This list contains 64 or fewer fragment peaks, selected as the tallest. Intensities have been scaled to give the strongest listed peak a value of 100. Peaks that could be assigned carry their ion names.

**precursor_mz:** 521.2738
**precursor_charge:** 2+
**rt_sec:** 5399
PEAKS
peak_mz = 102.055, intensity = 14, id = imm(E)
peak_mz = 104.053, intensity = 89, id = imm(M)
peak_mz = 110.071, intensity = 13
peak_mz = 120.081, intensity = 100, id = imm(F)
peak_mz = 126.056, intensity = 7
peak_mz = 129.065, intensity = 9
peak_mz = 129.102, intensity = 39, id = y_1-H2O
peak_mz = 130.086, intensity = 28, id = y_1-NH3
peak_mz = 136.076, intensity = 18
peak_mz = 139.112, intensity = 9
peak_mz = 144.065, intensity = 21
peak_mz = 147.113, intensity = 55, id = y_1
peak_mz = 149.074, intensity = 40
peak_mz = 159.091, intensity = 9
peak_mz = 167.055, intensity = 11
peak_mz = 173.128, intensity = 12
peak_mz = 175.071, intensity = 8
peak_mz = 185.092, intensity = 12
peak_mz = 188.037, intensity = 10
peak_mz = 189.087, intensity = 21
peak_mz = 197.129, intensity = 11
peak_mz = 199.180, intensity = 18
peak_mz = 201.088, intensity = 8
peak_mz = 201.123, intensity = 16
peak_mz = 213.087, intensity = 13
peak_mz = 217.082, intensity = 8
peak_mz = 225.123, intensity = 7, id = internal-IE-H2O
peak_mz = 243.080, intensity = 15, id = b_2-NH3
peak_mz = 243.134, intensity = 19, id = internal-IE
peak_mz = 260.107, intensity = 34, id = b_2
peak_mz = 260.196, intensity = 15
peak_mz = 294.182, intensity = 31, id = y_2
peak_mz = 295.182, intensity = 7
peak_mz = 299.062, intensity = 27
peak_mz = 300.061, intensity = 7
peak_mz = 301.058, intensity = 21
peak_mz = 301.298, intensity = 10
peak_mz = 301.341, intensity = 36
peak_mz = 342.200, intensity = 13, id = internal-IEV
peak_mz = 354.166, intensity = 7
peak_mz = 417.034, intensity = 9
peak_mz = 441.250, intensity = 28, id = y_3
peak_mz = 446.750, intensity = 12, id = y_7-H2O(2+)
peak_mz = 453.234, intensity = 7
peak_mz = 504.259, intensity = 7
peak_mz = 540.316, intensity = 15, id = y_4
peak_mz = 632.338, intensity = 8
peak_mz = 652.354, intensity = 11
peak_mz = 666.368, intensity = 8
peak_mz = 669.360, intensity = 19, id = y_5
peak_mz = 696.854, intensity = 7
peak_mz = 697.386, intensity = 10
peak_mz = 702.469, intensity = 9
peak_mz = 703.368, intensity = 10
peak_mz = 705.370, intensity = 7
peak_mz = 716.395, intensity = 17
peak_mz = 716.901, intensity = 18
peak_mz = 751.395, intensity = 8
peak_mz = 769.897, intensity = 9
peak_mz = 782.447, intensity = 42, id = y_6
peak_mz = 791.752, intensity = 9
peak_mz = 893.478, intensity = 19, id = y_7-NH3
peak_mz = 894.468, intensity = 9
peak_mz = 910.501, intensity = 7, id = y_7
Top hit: MQIEVFFK, 0.99
Modified residues: none
Error: -3.3 ppm
Explained intensity: 51%
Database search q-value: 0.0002
Observed mass: 1040.533 Da
Residues whose order the peaks leave open: none

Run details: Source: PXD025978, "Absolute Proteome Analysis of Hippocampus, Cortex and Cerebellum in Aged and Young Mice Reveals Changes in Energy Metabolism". Organism: Mus musculus. Conditions of this sample: strain: C57BL/10J; extract: SDS lysate, MED FASP LysC and trypsin digest. The protease here was trypsin. Precursors were fragmented using HCD; instrument: Q Exactive HF.